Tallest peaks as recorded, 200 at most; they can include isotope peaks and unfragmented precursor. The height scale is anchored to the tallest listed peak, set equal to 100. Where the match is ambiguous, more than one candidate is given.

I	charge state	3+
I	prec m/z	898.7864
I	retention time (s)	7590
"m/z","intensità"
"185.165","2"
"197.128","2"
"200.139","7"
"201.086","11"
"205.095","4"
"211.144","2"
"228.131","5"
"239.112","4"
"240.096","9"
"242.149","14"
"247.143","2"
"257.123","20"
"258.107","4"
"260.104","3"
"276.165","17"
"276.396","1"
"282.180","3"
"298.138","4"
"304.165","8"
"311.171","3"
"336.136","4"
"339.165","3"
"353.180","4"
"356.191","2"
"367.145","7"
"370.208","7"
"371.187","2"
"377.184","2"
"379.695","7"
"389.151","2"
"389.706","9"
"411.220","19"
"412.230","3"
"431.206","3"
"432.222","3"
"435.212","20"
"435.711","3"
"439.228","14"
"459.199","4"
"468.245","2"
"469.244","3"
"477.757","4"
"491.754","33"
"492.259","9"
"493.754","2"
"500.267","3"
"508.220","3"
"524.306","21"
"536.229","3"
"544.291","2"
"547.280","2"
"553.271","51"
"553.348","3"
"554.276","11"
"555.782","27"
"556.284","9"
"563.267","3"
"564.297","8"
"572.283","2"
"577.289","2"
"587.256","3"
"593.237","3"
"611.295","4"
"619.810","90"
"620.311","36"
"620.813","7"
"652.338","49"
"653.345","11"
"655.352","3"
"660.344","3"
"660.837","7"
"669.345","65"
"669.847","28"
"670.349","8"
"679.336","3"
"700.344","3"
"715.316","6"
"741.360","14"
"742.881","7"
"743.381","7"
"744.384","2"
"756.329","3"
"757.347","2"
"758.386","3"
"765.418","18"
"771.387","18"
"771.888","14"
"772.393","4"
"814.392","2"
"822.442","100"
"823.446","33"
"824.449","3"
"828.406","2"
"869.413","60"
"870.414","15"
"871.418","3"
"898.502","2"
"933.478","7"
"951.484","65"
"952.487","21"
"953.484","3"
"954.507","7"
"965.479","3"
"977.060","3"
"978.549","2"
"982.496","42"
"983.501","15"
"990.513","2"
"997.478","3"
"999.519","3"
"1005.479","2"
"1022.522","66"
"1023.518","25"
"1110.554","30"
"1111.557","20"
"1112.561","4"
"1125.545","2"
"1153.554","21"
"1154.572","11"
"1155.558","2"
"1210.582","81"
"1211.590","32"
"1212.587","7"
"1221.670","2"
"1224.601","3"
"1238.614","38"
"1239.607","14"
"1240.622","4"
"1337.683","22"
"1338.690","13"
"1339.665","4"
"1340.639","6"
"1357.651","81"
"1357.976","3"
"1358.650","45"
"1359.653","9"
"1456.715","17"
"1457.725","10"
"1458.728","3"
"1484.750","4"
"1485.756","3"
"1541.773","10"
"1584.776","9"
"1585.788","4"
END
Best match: IPAEIGC(cam)QLQQVFGMAEGLVNYTR
Estimated confidence: highly likely, 90%
Close rivals: PIAEIGC(cam)QLQQVFGMAEGLVNYTR [less likely, 10%]
These differ by one swap of neighbours.
Modified residues: carbamidomethylation on C7 | Molecular formula: C118H188N32O36S2 | Precursor mass error: +2.5 ppm | Explained intensity: 69% | Bonds covered: 20 of 23 | From protein: Enterobactin synthase component E (entE, Q8XBV3) | Organism: Escherichia coli | Precursor neutral mass: 2693.337 Da
Annotation under the best match:
| m/z | ion |
|---|---|
| 200.139 | internal QV-CO |
| 201.086 | internal AE |
| 205.095 | internal FG |
| 211.144 | b2 |
| 228.131 | internal QV |
| 240.096 | internal AEG-H2O |
| 242.149 | internal QL |
| 247.143 | internal VF |
| 257.123 | internal QQ |
| 258.107 | internal AEG |
| 260.104 | internal GMA |
| 276.165 | y2 |
| 282.180 | b3 |
| 298.138 | internal PAE |
| 304.165 | internal VFG |
| 336.136 | internal FGM |
| 356.191 | internal QQV |
| 370.208 | internal QLQ |
| 411.220 | b4 |
| 432.222 | internal QVFG |
| 439.228 | y3 |
| 459.199 | internal IGC(cam)Q |
| 468.245 | internal PAEIG |
| 524.306 | b5 |
| 553.271 | y4 |
| 554.276 | y4 iso1 |
| 577.289 | y10²⁺ |
| 652.338 | y5 |
| 653.345 | y5 iso1 |
| 741.360 | b7 |
| 765.418 | y6 |
| 822.442 | y7 |
| 823.446 | y7 iso1 |
| 824.449 | y7 iso2 |
| 869.413 | b8 |
| 870.414 | b8 iso1 |
| 871.418 | b8 iso2 |
| 933.478 | y8-H2O |
| 951.484 | y8 |
| 952.487 | y8 iso1 |
| 953.484 | y8 iso2 |
| 954.507 | a9 |
| 965.479 | b9-NH3 |
| 982.496 | b9 |
| 983.501 | b9 iso1 |
| 1022.522 | y9 |
| 1023.518 | y9 iso1 |
| 1110.554 | b10 |
| 1111.557 | b10 iso1 |
| 1112.561 | b10 iso2 |
| 1153.554 | y10 |
| 1210.582 | y11 |
| 1211.590 | y11 iso1 |
| 1212.587 | y11 iso2 |
| 1238.614 | b11 |
| 1239.607 | b11 iso1 |
| 1337.683 | b12 |
| 1338.690 | b12 iso1 |
| 1357.651 | y12 |
| 1358.650 | y12 iso1 |
| 1359.653 | y12 iso2 |
| 1456.715 | y13 |
| 1457.725 | y13 iso1 |
| 1458.728 | y13 iso2 |
| 1484.750 | b13 |
| 1485.756 | b13 iso1 |
| 1541.773 | b14 |
| 1584.776 | y14 |
| 1585.788 | y14 iso1 |

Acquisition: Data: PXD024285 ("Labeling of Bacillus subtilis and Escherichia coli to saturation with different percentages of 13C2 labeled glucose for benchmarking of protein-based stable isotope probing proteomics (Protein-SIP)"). The study covers Escherichia coli and Bacillus subtilis subsp. subtilis 6051-HGW. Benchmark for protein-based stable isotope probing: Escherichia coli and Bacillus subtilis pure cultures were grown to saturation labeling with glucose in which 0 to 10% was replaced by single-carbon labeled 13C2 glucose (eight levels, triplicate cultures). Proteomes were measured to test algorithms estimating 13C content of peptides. Sample details: strain: K12; material: cells; medium: M9 minimal medium with glucose; treatment: glucose-2-13C labeling; dose: 0% 13C2 glucose (natural abundance). Digestion was done with trypsin. Precursors were fragmented using HCD; instrument: Q Exactive Plus.